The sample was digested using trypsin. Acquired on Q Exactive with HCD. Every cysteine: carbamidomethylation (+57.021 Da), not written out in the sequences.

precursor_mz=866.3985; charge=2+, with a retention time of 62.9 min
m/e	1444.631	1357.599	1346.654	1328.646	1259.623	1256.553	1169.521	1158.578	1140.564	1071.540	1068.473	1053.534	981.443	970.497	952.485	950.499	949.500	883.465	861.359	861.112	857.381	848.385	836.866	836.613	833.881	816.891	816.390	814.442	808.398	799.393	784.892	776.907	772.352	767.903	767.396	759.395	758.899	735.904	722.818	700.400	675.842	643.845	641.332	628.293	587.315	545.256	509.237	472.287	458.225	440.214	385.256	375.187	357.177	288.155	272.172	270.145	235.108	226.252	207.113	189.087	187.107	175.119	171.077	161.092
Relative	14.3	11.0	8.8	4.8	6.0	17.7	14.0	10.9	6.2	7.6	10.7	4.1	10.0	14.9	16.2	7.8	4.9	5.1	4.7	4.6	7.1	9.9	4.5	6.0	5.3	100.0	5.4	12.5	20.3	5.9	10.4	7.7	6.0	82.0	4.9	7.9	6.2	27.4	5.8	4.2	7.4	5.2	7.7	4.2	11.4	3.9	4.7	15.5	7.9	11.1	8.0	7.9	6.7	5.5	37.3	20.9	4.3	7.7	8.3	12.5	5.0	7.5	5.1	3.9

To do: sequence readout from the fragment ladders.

With a charge of 2+, the precursor at m/z 866.3985 amounts to 1730.782 Da as a neutral molecule.

In the y series, reading runs from the C-terminus and begins at water plus a proton (19.018):
y1 175.119: +156.101 = R
y2 272.172: +97.053 = P
y3 385.256: +113.084 = L/I
y4 472.287: +87.031 = S
y5 587.315: +115.028 = D
y6 700.400: +113.085 = L/I
y 814.442: +114.042 = tentatively N, or G + G
y 981.443: +167.001 = S(+79.97)
y 1068.473: +87.030 = S
y 1169.521: +101.048 = T
y 1256.553: +87.032 = S
y 1357.599: +101.046 = T
y 1444.631: +87.032 = S
What remains between the final y ion and the whole peptide (MH+)? 287.16 = tentatively M + R, order unknown

Series: b; read from: N-terminus; start: a proton (1.007):
b2 189.087: +188.080 = tentatively G + M, or S + T, order unknown
b3 288.155: +99.068 = V
b4 375.187: +87.032 = S

The steps fix [188.080]VSTSTSS[Phospho][114.042]LDSLPR, where a mass stands for residues that they leave open. I and L are not distinguished.

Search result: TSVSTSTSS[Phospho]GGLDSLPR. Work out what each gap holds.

TS accounts for the 188.080 gap (calc. 188.080).
GG accounts for the 114.042 gap (calc. 114.043).
The whole peptide comes to 1730.772 Da, against 1730.782 measured.

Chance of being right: 98%
Peak labels: 161.09 a2, 171.08 b2-H2O, 175.12 y1, 187.11 internal SV, 189.09 b2, 270.15 b3-H2O, 272.17 y2, 288.16 b3, 357.18 b4-H2O, 375.19 b4, 385.26 y3, 458.23 b5-H2O, 472.29 y4, 545.26 b6-H2O, 587.32 y5, 700.40 y6, 722.82 y14++, 772.35 y15++, 814.44 y8, 857.38 precursor-H2O++, 883.47 y9-H3PO4, 970.50 y10-H3PO4, 981.44 y9, 1068.47 y10, 1071.54 y11-H3PO4, 1158.58 y12-H3PO4, 1169.52 y11, 1256.55 y12, 1259.62 y13-H3PO4, 1346.65 y14-H3PO4, 1357.60 y13, 1444.63 y14